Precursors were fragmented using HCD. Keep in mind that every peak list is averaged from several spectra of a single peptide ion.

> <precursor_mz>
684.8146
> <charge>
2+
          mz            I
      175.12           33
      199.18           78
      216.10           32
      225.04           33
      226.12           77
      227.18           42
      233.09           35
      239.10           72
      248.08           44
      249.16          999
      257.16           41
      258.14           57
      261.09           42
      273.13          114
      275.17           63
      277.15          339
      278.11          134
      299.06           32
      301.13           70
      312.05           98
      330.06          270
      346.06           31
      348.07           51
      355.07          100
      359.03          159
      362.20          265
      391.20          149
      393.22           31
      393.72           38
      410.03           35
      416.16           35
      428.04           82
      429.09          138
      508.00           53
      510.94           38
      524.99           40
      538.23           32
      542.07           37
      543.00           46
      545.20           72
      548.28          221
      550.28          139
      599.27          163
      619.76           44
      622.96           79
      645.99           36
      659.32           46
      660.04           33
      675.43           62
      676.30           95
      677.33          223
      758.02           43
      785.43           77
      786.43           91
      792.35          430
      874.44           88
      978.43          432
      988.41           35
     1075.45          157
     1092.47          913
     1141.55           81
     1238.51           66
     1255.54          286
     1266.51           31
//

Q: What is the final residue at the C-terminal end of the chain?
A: Lysine [K].

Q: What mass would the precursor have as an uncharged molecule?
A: 1367.615 Da, which is the difference m/z − 1.00728 multiplied by 2.

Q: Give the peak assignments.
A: 275.17 = y2, 362.20 = y3, 548.28 = y4, 677.33 = y5, 792.35 = y6, 978.43 = y7, 1092.47 = y8, 1255.54 = y9, 277.15 = b2, 391.20 = b3, 257.16 = y2-18, 258.14 = y2-17, 659.32 = y5-18, 1075.45 = y8-17, 538.23 = y8-17^2+, 1238.51 = y9-17, 619.76 = y9-17^2+, 249.16 = a2, 676.30 = precursor-17^2+, 216.10 = internal SQ, 273.13 = internal NW-28, 278.11 = internal YN, 301.13 = internal NW, 416.16 = internal NWD, 545.20 = internal NWDE

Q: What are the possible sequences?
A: IYNWDEWSQK
Match probability: 0.99
Other candidates: none in contention

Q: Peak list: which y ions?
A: y2, y3, y4, y5, y6, y7, y8 and y9.

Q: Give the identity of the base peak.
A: m/z 249.16 is due to a2, that is, the first 2 residues (IY), charge 1+, minus CO.

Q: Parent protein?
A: L-threonine 3-dehydrogenase (tdh, P07913), residues 44 to 53.

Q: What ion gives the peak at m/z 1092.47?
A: mz=1092.47; ion=y8; description=the last 8 residues (NWDEWSQK), charge 1+